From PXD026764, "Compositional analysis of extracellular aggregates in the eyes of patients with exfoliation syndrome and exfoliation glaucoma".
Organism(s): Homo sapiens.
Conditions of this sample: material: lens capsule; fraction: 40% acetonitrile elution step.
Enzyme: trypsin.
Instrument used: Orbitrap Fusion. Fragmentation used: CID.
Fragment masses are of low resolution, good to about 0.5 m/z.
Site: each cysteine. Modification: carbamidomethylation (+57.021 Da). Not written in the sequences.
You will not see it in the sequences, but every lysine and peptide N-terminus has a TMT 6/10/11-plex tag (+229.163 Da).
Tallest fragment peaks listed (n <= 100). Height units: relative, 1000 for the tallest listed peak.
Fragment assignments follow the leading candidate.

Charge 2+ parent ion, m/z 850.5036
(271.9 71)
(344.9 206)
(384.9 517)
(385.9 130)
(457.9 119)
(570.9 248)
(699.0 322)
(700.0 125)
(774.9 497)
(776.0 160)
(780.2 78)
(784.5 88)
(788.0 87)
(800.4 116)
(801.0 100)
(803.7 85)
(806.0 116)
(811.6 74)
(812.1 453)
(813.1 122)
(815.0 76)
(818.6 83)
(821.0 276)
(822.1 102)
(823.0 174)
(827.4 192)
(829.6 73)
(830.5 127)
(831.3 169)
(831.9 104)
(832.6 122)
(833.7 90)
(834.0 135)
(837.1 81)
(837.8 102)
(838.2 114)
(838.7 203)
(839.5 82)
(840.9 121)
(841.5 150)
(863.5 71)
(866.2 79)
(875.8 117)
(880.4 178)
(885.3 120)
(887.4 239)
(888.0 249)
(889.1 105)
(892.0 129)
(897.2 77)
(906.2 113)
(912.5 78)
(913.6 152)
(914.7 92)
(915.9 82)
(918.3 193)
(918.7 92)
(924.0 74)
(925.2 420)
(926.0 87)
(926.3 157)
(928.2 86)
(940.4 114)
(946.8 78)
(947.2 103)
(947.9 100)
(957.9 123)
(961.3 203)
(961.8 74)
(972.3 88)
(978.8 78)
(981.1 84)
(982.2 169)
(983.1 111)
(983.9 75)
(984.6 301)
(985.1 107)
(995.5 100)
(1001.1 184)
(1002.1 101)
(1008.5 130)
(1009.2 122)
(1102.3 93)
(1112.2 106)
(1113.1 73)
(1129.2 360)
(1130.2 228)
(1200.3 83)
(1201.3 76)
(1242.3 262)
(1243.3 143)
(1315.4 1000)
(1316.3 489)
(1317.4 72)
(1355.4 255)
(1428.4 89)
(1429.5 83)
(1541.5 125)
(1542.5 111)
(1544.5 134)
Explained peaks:
y_2	271.9
y_3	384.9
y_10	1129.2
y_11	1242.3
y_12	1355.4
b_1	344.9
b_2	457.9
b_3	570.9
b_10	1315.4
b_11	1428.4
parent-H2O++	841.5
y_3 isotope	385.9
y_10 isotope	1130.2
y_11 isotope	1243.3
b_10 isotope	1316.3
b_11 isotope	1429.5
Best match: DILQ(+0.98)LIGFANLPR, probability 0.60 / DILQLIGFAN(+0.98)LPR, probability 0.05
The doubt is over which residue is modified.
Precursor neutral mass: 1698.993 Da